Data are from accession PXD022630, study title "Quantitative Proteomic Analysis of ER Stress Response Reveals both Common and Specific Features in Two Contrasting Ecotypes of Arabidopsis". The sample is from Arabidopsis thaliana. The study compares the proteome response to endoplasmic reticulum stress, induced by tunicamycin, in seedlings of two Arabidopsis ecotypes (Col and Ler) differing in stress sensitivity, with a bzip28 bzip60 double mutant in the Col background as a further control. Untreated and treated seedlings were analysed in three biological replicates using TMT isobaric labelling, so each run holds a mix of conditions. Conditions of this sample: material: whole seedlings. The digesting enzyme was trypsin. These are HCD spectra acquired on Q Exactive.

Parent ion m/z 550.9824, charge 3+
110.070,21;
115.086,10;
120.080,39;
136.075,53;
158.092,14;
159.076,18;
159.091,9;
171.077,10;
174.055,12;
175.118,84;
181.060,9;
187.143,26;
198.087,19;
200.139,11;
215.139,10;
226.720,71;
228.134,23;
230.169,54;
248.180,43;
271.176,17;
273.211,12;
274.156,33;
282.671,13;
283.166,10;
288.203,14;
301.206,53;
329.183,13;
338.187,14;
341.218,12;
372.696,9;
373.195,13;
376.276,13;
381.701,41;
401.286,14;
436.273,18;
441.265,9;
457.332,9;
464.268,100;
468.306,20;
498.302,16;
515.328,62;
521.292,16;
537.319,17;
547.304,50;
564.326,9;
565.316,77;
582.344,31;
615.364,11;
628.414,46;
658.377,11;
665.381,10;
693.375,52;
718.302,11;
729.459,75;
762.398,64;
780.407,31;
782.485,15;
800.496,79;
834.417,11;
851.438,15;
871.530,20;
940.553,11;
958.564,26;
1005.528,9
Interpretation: [TMT6plex]-AYTQSAATLNLLR
Probability correct: 0.99
Elemental formula: C70[13C]4H124N19[15N]O22; Explained intensity: 70%; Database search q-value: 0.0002; Order not shown by the fragments: none
Peak assignments: 136.075 is immonium Y, 158.092 is y_1-NH3, 159.076 is internal-SA, 175.118 is y_1, 187.143 is internal-TL-CO, 200.139 is internal-LN-CO, 215.139 is internal-TL, 228.134 is internal-LN, 230.169 is intact tag, 271.176 is y_2-NH3, 273.211 is a_1, 288.203 is y_2, 301.206 is b_1, 329.183 is internal-TLN, 341.218 is internal-LNL, 401.286 is y_3, 436.273 is y_8++, 464.268 is b_2, 498.302 is y_4-NH3, 515.328 is y_4, 537.319 is a_3, 547.304 is b_3-H2O, 565.316 is b_3, 628.414 is y_5, 665.381 is a_4, 693.375 is b_4, 729.459 is y_6, 762.398 is b_5-H2O, 780.407 is b_5, 782.485 is y_7-H2O, 800.496 is y_7, 834.417 is b_6-NH3, 851.438 is b_6, 871.530 is y_8, 940.553 is y_9-H2O, 958.564 is y_9